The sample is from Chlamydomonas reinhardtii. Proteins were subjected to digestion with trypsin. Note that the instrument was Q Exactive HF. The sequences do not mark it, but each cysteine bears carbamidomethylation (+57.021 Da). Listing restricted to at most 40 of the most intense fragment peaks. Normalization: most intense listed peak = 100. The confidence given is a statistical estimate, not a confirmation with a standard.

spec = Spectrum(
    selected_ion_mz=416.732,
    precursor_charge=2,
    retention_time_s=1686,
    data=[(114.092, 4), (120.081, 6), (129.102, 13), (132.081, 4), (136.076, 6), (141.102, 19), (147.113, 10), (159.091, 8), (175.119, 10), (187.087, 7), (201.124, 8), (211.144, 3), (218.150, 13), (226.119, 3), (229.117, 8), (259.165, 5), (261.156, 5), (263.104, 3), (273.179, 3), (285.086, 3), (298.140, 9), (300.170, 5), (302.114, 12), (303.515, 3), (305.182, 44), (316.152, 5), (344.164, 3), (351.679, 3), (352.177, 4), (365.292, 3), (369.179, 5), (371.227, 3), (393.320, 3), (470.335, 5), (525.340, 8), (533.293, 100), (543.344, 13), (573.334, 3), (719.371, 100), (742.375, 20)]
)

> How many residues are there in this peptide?
7 residues in total.

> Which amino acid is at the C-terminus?
K = lysine.

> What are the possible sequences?
1. LWDISAK, probability 98%

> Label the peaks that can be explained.
129.102: y1-H2O
147.113: y1
159.091: immonium W
201.124: y2-NH3
218.150: y2
229.117: int(DI)
298.140: int(DIS-H2O)
300.170: b2
302.114: int(WD)
305.182: y3
316.152: int(DIS)
351.679: y6-NH3(2+)
533.293: y5
719.371: y6

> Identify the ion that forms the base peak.
Ion y5 is the peak at m/z 533.293: the last 5 residues (DISAK), charge 1+.

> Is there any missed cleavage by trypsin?
None present.

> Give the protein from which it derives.
Protochlorophyllide reductase, chloroplastic (PORA, Q39617), residues 385 to 391.

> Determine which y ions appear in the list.
y1, y2, y3, y5 and y6.